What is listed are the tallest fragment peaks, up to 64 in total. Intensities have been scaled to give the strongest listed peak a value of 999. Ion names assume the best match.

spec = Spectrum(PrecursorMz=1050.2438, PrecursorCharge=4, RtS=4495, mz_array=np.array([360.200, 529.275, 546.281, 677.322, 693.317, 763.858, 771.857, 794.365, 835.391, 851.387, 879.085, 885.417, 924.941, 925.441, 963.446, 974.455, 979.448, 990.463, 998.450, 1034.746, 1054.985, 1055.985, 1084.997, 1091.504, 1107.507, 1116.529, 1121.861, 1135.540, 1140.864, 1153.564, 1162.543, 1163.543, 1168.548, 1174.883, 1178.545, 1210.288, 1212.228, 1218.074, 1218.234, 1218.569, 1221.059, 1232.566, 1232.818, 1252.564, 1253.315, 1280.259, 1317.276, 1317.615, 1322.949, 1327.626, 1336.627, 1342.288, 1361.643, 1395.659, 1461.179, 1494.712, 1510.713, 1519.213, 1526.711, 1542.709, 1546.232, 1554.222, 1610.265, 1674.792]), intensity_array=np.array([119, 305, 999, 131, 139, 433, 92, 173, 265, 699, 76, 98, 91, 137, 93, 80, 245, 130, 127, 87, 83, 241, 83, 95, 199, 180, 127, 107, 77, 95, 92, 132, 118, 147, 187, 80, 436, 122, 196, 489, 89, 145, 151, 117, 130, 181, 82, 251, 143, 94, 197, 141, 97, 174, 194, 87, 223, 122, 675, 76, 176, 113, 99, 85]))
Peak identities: 360.200 [y3 +QGR], 546.281 [y4 +W], 693.317 [y5 +M[+15.9949]], 794.365 [y6 +T], 851.387 [y7 +G], 979.448 [y8 +Q], 1107.507 [y9 +Q], 1178.545 [y10 +A], 1336.627 [y25 2+], 1361.643 [y39 3+], 529.275 [b5], 1153.564 [b12], 1395.659 [b14 +QN], 1526.711 [b15 +M], 763.858 [b15 2+], 924.941 [b18 2+ +PPQ], 990.463 [b19 2+ +M], 1055.985 [b20 2+ +M], 1218.074 [b24 2+], 1317.615 [b26 2+ +QA], 1461.179 [b29 2+ +SAE], 1510.713 [b30 2+ +V], 1546.232 [b31 2+ +A], 1610.265 [b32 2+ +Q], 1327.626 [y25-H2O 2+], 925.441 [b18 2+ isotope]
Likeliest peptide: DRVSAPPGSSAQQNMPPQMMGGPIQASAEVAQQGTM[+15.9949]WQGR - 90%
Modified residues: oxidation on M36 | Formula: C173H277N55O59S4 | Precursor mass error: +5.1 ppm | Explained intensity: 56% | Backbone bonds with an ion: 19 of 39 | Source protein: AT-rich interactive domain-containing protein 1A (Arid1a, A2BH40) | Organism: Mus musculus

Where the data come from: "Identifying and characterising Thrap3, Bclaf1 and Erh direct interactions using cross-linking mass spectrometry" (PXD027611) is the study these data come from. Biological source: Mus musculus. Recorded for this sample: strain: mouse embryonic stem cells; material: nuclear extract; treatment: DSSO cross-linking; extract: anti-ARID1A immunoprecipitation, high-pH reversed-phase fractionated. The protease here was trypsin. The instrument was Orbitrap Fusion Lumos, and the fragmentation method was CID.